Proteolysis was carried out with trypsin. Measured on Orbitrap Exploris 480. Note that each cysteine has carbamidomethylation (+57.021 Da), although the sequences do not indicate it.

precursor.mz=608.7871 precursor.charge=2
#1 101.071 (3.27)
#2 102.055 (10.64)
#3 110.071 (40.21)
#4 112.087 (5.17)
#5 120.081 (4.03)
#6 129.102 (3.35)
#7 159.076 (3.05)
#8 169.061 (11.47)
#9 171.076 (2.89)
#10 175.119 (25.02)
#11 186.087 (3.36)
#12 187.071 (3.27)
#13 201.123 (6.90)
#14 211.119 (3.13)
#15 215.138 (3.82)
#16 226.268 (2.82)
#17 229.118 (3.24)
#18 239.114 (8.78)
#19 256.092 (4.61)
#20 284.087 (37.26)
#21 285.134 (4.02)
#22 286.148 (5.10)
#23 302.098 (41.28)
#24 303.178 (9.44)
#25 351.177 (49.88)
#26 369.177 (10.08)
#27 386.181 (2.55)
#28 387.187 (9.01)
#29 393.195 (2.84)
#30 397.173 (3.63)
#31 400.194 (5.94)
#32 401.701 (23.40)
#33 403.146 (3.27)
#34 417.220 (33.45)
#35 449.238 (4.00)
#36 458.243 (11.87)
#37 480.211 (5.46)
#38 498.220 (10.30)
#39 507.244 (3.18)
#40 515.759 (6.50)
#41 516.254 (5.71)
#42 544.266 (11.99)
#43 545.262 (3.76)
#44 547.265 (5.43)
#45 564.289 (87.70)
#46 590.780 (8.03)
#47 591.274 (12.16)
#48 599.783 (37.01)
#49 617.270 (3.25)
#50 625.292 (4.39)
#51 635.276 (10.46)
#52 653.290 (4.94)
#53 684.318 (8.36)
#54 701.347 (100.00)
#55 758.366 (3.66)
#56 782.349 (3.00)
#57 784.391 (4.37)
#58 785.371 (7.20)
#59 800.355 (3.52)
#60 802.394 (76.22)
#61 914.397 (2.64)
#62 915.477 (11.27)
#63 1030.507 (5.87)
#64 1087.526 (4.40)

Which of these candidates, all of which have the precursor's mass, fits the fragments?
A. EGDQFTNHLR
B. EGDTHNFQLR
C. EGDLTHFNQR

Answer: C
Ion matches (b and y): 9 for A, 10 for B and 19 for C.

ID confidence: very high
Assigned peaks: imm(Q) 101.071, a1+ 102.055, imm(H) 110.071, imm(R-NH3) 112.087, imm(F) 120.081, a2+ 159.076, b2-H2O+ 169.061, y1+ 175.119, b2+ 187.071, int(DL-CO) 201.123, int(TH-CO) 211.119, int(LT) 215.138, int(DL) 229.118, int(TH) 239.114, b3-H2O+ 284.087, int(HF) 285.134, y2-NH3+ 286.148, b3+ 302.098, y2+ 303.178, y5++ 351.177, int(THF) 386.181, int(GDLT) 387.187, b4-H2O+ 397.173, y3-NH3+ 400.194, y6++ 401.701, y3+ 417.220, y7-H2O++ 449.238, y7++ 458.243, b5-H2O+ 498.220, y8-NH3++ 507.244, y8++ 515.759, y9++ 544.266, y4-NH3+ 547.265, y4+ 564.289, precursor-H2O++ 599.783, a6+ 625.292, b6-H2O+ 635.276, b6+ 653.290, y5-NH3+ 684.318, y5+ 701.347, b7-H2O+ 782.349, y6-H2O+ 784.391, y6-NH3+ 785.371, b7+ 800.355, y6+ 802.394, b8+ 914.397, y7+ 915.477, y8+ 1030.507, y9+ 1087.526